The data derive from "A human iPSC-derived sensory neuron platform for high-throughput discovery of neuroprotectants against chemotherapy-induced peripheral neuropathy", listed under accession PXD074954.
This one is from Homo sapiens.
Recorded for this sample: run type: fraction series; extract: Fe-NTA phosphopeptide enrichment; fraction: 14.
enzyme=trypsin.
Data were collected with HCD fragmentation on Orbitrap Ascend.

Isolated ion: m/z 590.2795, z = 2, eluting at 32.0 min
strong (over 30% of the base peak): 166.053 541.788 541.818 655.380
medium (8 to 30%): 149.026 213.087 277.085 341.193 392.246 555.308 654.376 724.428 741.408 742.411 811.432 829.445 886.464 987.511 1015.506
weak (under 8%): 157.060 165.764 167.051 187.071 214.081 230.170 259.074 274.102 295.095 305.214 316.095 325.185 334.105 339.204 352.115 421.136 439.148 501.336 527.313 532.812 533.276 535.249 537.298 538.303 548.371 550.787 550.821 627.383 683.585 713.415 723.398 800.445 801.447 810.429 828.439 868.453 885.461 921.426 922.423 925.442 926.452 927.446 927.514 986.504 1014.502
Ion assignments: 166.05 [y1] | 274.10 [int SGE] | 277.09 [y2-H2O] | 295.10 [y2] | 305.21 [tag ion] | 334.11 [y3-H2O] | 352.12 [y3] | 392.25 [b1] | 421.14 [y4-H2O] | 439.15 [y4] | 527.31 [a2] | 537.30 [b2-H2O] | 555.31 [b2] | 654.38 [b3] | 713.42 [a4] | 723.40 [b4-H2O] | 741.41 [b4] | 800.45 [a5] | 810.43 [b5-H2O] | 828.44 [b5] | 885.46 [b6] | 986.50 [a7] | 1014.50 [b7]
Best candidate: [TMTpro]-SYVSSGEM[Oxidation]
Confidence in the match: high
Mods: a TMTpro tag on the N-terminus and oxidation on M8
Chemical formula: C43[13C]7H79N9[15N]2O19S
Theoretical neutral mass: 1178.5450 Da
Matched intensity: 41%
Cleavages seen: 7 of 7
Source protein: Glial fibrillary acidic protein (GFAP, P14136)
Position in protein: 13-20
Protein's organism: Homo sapiens
Observed mass: 1178.544 Da
Order not shown by the fragments: none